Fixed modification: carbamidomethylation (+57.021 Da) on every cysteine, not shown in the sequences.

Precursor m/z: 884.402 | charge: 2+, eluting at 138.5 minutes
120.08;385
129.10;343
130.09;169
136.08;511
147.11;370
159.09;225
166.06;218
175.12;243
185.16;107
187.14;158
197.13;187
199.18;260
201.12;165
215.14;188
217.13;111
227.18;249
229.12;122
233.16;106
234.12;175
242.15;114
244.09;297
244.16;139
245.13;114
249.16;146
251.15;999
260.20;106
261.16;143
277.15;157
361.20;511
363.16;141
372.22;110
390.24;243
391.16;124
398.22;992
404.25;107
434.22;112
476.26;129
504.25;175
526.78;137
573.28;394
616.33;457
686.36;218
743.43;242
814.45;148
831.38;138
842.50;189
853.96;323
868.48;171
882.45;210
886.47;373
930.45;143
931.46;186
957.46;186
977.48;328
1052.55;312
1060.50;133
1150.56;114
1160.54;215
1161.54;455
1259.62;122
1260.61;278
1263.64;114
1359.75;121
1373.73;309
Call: ENGTM[+15.9949]EIYQLPDWR (90%)
Mods: oxidation on M5
Calculated monoisotopic mass: 1766.7934 Da
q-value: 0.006
Protein match: Cleavage and polyadenylation specificity factor subunit 1 (CPSF1, Q10570)
Position in protein: 790-803
Protein's organism: Homo sapiens
Annotated peaks: 136.08 [Y immonium] | 159.09 [W immonium] | 175.12 [y1] | 244.09 [b2] | 361.20 [y2] | 573.28 [y4] | 686.36 [y5] | 977.48 [y7]

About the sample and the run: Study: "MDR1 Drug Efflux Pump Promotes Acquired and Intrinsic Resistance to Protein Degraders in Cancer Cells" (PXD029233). Species: Homo sapiens. Recorded for this sample: strain: SUM159; material: cancer cells; resistance: MZ1-resistant; extract: total proteome. The digest was prepared with trypsin. Precursor fragmentation: HCD.